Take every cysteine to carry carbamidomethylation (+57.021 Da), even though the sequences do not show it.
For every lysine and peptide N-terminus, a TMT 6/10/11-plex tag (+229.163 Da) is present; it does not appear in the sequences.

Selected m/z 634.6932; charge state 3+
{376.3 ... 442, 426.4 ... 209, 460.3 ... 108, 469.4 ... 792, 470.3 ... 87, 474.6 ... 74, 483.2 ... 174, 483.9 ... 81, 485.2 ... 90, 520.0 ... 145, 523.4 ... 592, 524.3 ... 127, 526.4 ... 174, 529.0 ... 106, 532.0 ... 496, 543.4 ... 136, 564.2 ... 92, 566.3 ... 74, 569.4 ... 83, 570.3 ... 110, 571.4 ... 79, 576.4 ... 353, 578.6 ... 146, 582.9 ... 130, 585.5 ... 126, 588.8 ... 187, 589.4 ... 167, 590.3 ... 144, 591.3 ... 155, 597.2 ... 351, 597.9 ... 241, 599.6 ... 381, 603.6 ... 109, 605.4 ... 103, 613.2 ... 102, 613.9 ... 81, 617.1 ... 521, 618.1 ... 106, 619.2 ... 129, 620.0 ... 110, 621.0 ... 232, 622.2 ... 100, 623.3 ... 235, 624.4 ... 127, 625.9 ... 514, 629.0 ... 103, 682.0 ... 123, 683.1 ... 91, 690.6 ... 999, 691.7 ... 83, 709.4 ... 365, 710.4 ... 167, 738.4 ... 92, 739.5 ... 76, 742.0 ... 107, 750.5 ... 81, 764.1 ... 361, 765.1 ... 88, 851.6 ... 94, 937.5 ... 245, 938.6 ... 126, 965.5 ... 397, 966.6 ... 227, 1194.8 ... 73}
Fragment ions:
y1: 376.3
y2: 523.4
y3: 709.4
y5: 937.5
y5 2+: 469.4
y6 2+: 526.4
y7 2+: 582.9
b5: 738.4
b6: 851.6
b6 2+: 426.4
b7: 965.5
b8 2+: 532.0
b9 2+: 597.2
b10 2+: 690.6
b11 2+: 764.1
parent-H2O 3+: 629.0
y2 isotope: 524.3
y3 isotope: 710.4
y5 isotope: 938.6
b7 isotope: 966.6
Potential peptides:
1) SPPLNLNPMWFK 99%
Modified residues: only the fixed ones
Theoretical neutral mass: 1901.0639 Da
Error: -3.2 ppm
Matched intensity: 50%
Bond coverage: 7 of 11
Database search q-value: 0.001
Measured neutral mass: 1901.058 Da
Cleavage: one end was not made by the enzyme
Order not shown by the fragments: S1-N5

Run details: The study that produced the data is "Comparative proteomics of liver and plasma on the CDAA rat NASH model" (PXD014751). Organism: Rattus norvegicus. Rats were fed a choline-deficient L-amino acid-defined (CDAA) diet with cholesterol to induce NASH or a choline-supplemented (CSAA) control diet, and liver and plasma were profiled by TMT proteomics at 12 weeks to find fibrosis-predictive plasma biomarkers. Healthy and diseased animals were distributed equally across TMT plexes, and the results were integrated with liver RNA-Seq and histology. Digestion of the proteins employed trypsin. Fragmentation was carried out by CID, with Orbitrap Fusion Lumos as the instrument. Expect fragment mass errors of up to 0.5 m/z.